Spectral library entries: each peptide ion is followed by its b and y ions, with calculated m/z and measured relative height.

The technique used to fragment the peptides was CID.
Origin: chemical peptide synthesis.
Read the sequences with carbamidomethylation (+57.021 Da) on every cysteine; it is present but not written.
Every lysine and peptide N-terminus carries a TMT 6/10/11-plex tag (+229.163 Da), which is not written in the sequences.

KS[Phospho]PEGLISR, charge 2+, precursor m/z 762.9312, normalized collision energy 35
Mz 262.151, height 4, ion y2
Mz 375.235, height 5, ion y3
Mz 386.222, height 3, ion y7^2
Mz 469.721, height 1, ion y8^2
Mz 488.319, height 6, ion y4
Mz 490.765, height 2, ion b4^2
Mz 519.275, height 1, ion b5^2
Mz 545.341, height 60, ion y5
Mz 575.817, height 14, ion b6^2
Mz 587.428, height 19, ion b1
Mz 632.359, height 7, ion b7^2
Mz 674.383, height 10, ion y6
Mz 675.875, height 8, ion b8^2
Mz 754.426, height 25, ion b2
Mz 771.436, height 100, ion y7
Mz 851.479, height 3, ion b3
Mz 938.434, height 8, ion y8
Mz 980.522, height 31, ion b4
Mz 1037.543, height 2, ion b5
Mz 1150.627, height 17, ion b6
Mz 1263.711, height 5, ion b7
Mz 1350.743, height 2, ion b8

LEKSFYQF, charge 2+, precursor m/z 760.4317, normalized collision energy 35
Mz 343.254, height 7, ion b1
Mz 458.797, height 8, ion b4^2
Mz 472.297, height 9, ion b2
Mz 524.787, height 2, ion y6^2
Mz 532.331, height 28, ion b5^2
Mz 613.863, height 54, ion b6^2
Mz 677.892, height 100, ion b7^2
Mz 829.555, height 3, ion b3
Mz 916.587, height 3, ion b4
Mz 1048.567, height 13, ion y6
Mz 1063.655, height 7, ion b5
Mz 1177.609, height 11, ion y7
Mz 1226.719, height 11, ion b6

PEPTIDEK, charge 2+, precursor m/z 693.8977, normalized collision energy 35
Mz 376.276, height 100, ion y1
Mz 417.742, height 1, ion y5^2
Mz 456.266, height 19, ion b2
Mz 466.269, height 3, ion y6^2
Mz 505.318, height 9, ion y2
Mz 530.790, height 2, ion y7^2
Mz 553.318, height 3, ion b3
Mz 620.345, height 1, ion y3
Mz 654.366, height 52, ion b4
Mz 733.429, height 1, ion y4
Mz 767.450, height 1, ion b5
Mz 834.477, height 13, ion y5
Mz 882.477, height 7, ion b6
Mz 931.530, height 8, ion y6
Mz 1011.520, height 9, ion b7
Mz 1060.572, height 4, ion y7

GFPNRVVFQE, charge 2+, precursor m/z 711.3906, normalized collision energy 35
Mz 276.119, height 9, ion y2
Mz 287.192, height 12, ion b1
Mz 401.232, height 17, ion b5^2
Mz 423.187, height 5, ion y3
Mz 434.260, height 28, ion b2
Mz 446.238, height 3, ion y7^2
Mz 450.766, height 20, ion b6^2
Mz 494.764, height 3, ion y8^2
Mz 500.301, height 23, ion b7^2
Mz 522.256, height 6, ion y4
Mz 531.313, height 3, ion b3
Mz 568.298, height 3, ion y9^2
Mz 573.835, height 23, ion b8^2
Mz 621.324, height 9, ion y5
Mz 637.864, height 100, ion b9^2
Mz 645.356, height 9, ion b4
Mz 777.425, height 5, ion y6
Mz 801.457, height 8, ion b5
Mz 891.468, height 3, ion y7
Mz 900.525, height 14, ion b6
Mz 988.521, height 53, ion y8
Mz 999.594, height 20, ion b7
Mz 1135.589, height 11, ion y9
Mz 1146.662, height 12, ion b8

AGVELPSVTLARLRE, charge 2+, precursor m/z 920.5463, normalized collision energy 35
Mz 301.207, height 6, ion b1
Mz 358.229, height 12, ion b2
Mz 417.246, height 2, ion y3
Mz 429.761, height 12, ion y7^2
Mz 457.297, height 20, ion b3
Mz 586.340, height 71, ion b4
Mz 627.880, height 8, ion y11^2
Mz 699.424, height 41, ion b5
Mz 712.427, height 14, ion b12^2
Mz 741.936, height 2, ion y13^2
Mz 757.468, height 2, ion y6
Mz 768.969, height 8, ion b13^2
Mz 770.446, height 4, ion y14^2
Mz 796.477, height 6, ion b6
Mz 847.020, height 100, ion b14^2
Mz 858.516, height 4, ion y7
Mz 883.509, height 6, ion b7
Mz 982.577, height 6, ion b8
Mz 1083.625, height 4, ion b9
Mz 1141.669, height 16, ion y10
Mz 1196.709, height 2, ion b10
Mz 1254.753, height 18, ion y11
Mz 1267.746, height 4, ion b11
Mz 1383.795, height 2, ion y12
Mz 1423.847, height 4, ion b12
Mz 1536.931, height 4, ion b13
Mz 1539.885, height 2, ion y14

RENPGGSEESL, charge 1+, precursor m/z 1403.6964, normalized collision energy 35
Mz 515.314, height 9, ion b2
Mz 629.357, height 23, ion b3
Mz 726.410, height 1, ion b4
Mz 775.347, height 11, ion y8
Mz 783.431, height 6, ion b5
Mz 840.453, height 6, ion b6
Mz 889.390, height 2, ion y9
Mz 927.485, height 9, ion b7
Mz 1018.432, height 1, ion y10
Mz 1056.527, height 70, ion b8
Mz 1185.570, height 100, ion b9
Mz 1272.602, height 23, ion b10

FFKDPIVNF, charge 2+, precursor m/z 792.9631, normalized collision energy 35
Mz 377.239, height 3, ion b1
Mz 379.198, height 2, ion y3
Mz 498.800, height 100, ion b4^2
Mz 524.307, height 2, ion b2
Mz 547.326, height 4, ion b5^2
Mz 589.334, height 22, ion y5
Mz 603.868, height 30, ion b6^2
Mz 604.847, height 9, ion y8^2
Mz 653.402, height 36, ion b7^2
Mz 710.424, height 57, ion b8^2
Mz 881.565, height 3, ion b3
Mz 996.592, height 32, ion b4
Mz 1061.619, height 2, ion y7
Mz 1206.729, height 3, ion b6
Mz 1208.688, height 3, ion y8
Mz 1305.797, height 3, ion b7

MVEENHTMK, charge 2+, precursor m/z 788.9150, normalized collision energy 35
Mz 361.211, height 66, ion b1
Mz 373.215, height 2, ion y4^2
Mz 376.276, height 85, ion y1
Mz 430.237, height 4, ion y5^2
Mz 460.279, height 48, ion b2
Mz 485.237, height 4, ion b6^2
Mz 507.316, height 68, ion y2
Mz 535.761, height 6, ion b7^2
Mz 559.279, height 3, ion y7^2
Mz 589.322, height 85, ion b3
Mz 601.281, height 4, ion b8^2
Mz 608.364, height 100, ion y3
Mz 718.364, height 86, ion b4
Mz 745.423, height 70, ion y4
Mz 832.407, height 69, ion b5
Mz 859.466, height 72, ion y5
Mz 969.466, height 60, ion b6
Mz 988.508, height 62, ion y6
Mz 1070.514, height 30, ion b7
Mz 1117.551, height 61, ion y7
Mz 1201.554, height 28, ion b8
Mz 1216.619, height 55, ion y8

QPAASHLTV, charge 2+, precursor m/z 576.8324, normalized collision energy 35
Mz 314.177, height 1, ion y6^2
Mz 332.218, height 1, ion y3
Mz 358.229, height 4, ion b1
Mz 398.222, height 5, ion y8^2
Mz 411.227, height 81, ion b6^2
Mz 467.769, height 100, ion b7^2
Mz 469.277, height 4, ion y4
Mz 518.293, height 97, ion b8^2
Mz 526.319, height 7, ion b3
Mz 556.309, height 4, ion y5
Mz 597.356, height 7, ion b4
Mz 627.346, height 1, ion y6
Mz 684.388, height 12, ion b5
Mz 795.436, height 4, ion y8
Mz 821.447, height 9, ion b6
Mz 934.531, height 2, ion b7

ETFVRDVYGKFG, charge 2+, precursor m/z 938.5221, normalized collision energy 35
Mz 359.213, height 7, ion b1
Mz 460.260, height 6, ion b2
Mz 489.266, height 2, ion b6^2
Mz 580.366, height 9, ion y3
Mz 585.827, height 1, ion y8^2
Mz 607.329, height 11, ion b3
Mz 620.332, height 3, ion b8^2
Mz 635.361, height 5, ion y9^2
Mz 637.387, height 23, ion y4
Mz 648.843, height 4, ion b9^2
Mz 706.397, height 10, ion b4
Mz 708.896, height 7, ion y10^2
Mz 759.419, height 100, ion y11^2
Mz 800.450, height 19, ion y5
Mz 827.472, height 68, ion b10^2
Mz 862.498, height 28, ion b5
Mz 899.519, height 65, ion y6
Mz 901.006, height 53, ion b11^2
Mz 977.525, height 45, ion b6
Mz 1014.546, height 24, ion y7
Mz 1076.594, height 7, ion b7
Mz 1170.647, height 5, ion y8
Mz 1239.657, height 8, ion b8
Mz 1269.715, height 3, ion y9
Mz 1296.679, height 6, ion b9
Mz 1416.784, height 3, ion y10
Mz 1517.831, height 6, ion y11

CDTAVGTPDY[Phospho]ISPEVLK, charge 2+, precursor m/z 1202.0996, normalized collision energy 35
Mz 376.276, height 19, ion y1
Mz 390.201, height 10, ion b1
Mz 489.360, height 21, ion y2
Mz 505.228, height 52, ion b2
Mz 588.428, height 22, ion y3
Mz 606.275, height 20, ion b3
Mz 629.338, height 1, ion y8^2
Mz 677.313, height 50, ion b4
Mz 686.852, height 3, ion y9^2
Mz 717.471, height 4, ion y4
Mz 735.378, height 5, ion y10^2
Mz 776.381, height 90, ion b5
Mz 814.524, height 68, ion y5
Mz 833.402, height 22, ion b6
Mz 863.947, height 5, ion y13^2
Mz 899.466, height 2, ion y14^2
Mz 901.556, height 55, ion y6
Mz 934.450, height 76, ion b7
Mz 949.989, height 2, ion y15^2
Mz 1014.640, height 20, ion y7
Mz 1031.503, height 5, ion b8
Mz 1146.530, height 47, ion b9
Mz 1257.669, height 53, ion y8
Mz 1372.696, height 16, ion y9
Mz 1389.560, height 14, ion b10
Mz 1469.749, height 100, ion y10
Mz 1502.644, height 16, ion b11
Mz 1570.797, height 13, ion y11
Mz 1589.676, height 5, ion b12
Mz 1627.818, height 51, ion y12
Mz 1726.887, height 18, ion y13
Mz 1797.924, height 8, ion y14
Mz 1815.771, height 9, ion b14
Mz 1898.971, height 22, ion y15
Mz 1914.839, height 9, ion b15

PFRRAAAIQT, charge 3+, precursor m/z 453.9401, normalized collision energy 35
Mz 248.124, height 20, ion y2
Mz 315.700, height 5, ion b3^2
Mz 393.750, height 15, ion b4^2
Mz 429.269, height 10, ion b5^2
Mz 432.245, height 5, ion y4
Mz 443.764, height 5, ion y8^2
Mz 464.788, height 5, ion b6^2
Mz 500.306, height 30, ion b7^2
Mz 556.848, height 70, ion b8^2
Mz 620.877, height 100, ion b9^2
Mz 630.393, height 15, ion b3